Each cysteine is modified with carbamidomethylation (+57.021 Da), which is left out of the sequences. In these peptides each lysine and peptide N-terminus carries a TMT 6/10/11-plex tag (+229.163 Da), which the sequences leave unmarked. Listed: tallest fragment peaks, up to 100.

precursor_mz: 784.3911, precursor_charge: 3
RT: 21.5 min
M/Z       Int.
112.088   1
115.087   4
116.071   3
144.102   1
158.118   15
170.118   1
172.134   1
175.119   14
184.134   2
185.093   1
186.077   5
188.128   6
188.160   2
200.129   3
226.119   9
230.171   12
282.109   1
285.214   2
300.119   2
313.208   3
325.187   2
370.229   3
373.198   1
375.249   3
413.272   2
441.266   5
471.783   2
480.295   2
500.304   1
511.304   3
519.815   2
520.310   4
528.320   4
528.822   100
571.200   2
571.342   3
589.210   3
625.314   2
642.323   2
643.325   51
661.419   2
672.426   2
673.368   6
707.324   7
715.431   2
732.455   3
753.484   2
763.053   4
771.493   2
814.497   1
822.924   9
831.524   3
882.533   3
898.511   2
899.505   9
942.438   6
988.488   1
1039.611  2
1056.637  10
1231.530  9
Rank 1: M[+15.9949]GASDPSDSSDPQVAKER, high, 90%
Modified residues: oxidation on M1 | Mass error: +1.6 ppm | Intensity explained: 76% | Backbone bonds with an ion: 8 of 17 | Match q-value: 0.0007 | Protein: Titin (Ttn, A2ASS6) | Residues whose order the peaks leave open: M1-D5, P6-D8, S9-D11, K16-E17
Peak annotations:
ion	m/z
y1	175.119
y3	661.419
y4	732.455
y5	831.524
y6++	480.295
y7	1056.637
y7++	528.822
y10++	673.368
y13++	822.924
b5	707.324
y4-NH3	715.431
y5-NH3	814.497
y6-NH3++	471.783
y7-NH3	1039.611
y7-H2O++	519.815
y7-NH3++	520.310
b2-CH4SO	370.229
b3-CH4SO	441.266
b5-CH4SO	643.325
b8-CH4SO	942.438
b11-CH4SO	1231.530
prec-CH4SO+++	763.053
internal PS	185.093
internal PQ	226.119
internal SDP-H2O	282.109
internal SDP	300.119
internal PQV	325.187
internal PSDSSD	589.210
internal PQVAK	753.484
imm R-NH3	112.088
tag ion	230.171

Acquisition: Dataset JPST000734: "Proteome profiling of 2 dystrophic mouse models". Species: Mus musculus. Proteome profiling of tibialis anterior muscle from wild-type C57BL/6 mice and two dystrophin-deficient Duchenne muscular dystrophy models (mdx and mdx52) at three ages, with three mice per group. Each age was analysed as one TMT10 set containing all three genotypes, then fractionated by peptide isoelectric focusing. The digestion used trypsin. Recorded with HCD fragmentation (instrument: Q Exactive).